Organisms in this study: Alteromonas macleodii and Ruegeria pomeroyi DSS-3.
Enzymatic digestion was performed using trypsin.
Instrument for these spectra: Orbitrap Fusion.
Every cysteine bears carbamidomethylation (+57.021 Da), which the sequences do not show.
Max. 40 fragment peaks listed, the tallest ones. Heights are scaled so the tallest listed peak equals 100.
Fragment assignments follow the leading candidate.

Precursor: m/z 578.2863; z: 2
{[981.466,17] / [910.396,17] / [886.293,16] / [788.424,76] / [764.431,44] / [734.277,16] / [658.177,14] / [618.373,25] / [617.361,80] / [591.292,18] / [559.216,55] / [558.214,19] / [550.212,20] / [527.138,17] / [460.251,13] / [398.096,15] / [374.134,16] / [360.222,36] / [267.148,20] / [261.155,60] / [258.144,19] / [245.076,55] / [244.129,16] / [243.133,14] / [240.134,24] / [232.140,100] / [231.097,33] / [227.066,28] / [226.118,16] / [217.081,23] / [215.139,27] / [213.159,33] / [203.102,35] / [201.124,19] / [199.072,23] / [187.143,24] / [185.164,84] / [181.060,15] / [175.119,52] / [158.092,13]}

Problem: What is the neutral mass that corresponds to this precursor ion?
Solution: Computed: 1154.558 Da. Method: (m/z − 1.00728) × 2.

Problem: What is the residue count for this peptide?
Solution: 10 amino acid residues.

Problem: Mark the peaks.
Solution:
217.08  a2
227.07  b2-H2O
240.13  internal GTV-H2O
244.13  y2-NH3
245.08  b2
258.14  internal GTV
261.16  y2
360.22  y3
374.13  b3-H2O
617.36  y6
764.43  y7

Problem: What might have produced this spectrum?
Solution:
1. EDFFGTVVNK - 99%

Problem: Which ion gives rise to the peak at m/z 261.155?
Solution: Peak at m/z 261.155, assigned y2: the last 2 residues (NK), charge 1+.